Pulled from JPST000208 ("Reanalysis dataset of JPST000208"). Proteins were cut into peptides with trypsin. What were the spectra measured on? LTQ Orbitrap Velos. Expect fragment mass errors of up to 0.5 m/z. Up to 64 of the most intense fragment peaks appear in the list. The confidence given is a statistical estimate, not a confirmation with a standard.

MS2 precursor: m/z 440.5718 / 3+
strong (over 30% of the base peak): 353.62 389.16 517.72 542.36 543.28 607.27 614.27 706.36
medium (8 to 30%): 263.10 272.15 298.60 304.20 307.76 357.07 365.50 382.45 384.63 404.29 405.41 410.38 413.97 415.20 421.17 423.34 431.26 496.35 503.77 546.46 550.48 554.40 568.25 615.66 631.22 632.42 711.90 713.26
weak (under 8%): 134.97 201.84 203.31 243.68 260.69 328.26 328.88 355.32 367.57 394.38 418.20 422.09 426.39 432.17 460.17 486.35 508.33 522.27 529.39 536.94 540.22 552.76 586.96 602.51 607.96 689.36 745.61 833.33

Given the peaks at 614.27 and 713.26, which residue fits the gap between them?
The gap is 98.99, which matches valine (V), residue mass 99.07.

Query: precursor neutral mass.
Result 1318.694 Da; calc: (m/z − 1.00728) × 3.

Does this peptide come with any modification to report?
No, none.

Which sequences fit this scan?
ERQEAVEALFK
Certainty: confident, 98%

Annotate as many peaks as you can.
y7^2 or y3-H2O = 389.16; b4 = 543.28; y6^2 = 353.62; b5 = 614.27; y5 = 607.27; y6 = 706.36; y9^2 = 517.72; y5^2 = 304.20; b6 = 713.26; b5^2 = 307.76; b4^2 = 272.15; b6^2 = 357.07; b5-H2O^2 = 298.60; y6-NH3 = 689.36

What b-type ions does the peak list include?
b4, b5 and b6.

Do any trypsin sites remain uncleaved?
1 missed, following R2.

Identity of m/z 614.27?
The peak at m/z 614.27 comes from b5, that is, the first 5 residues (ERQEA), charge 1+.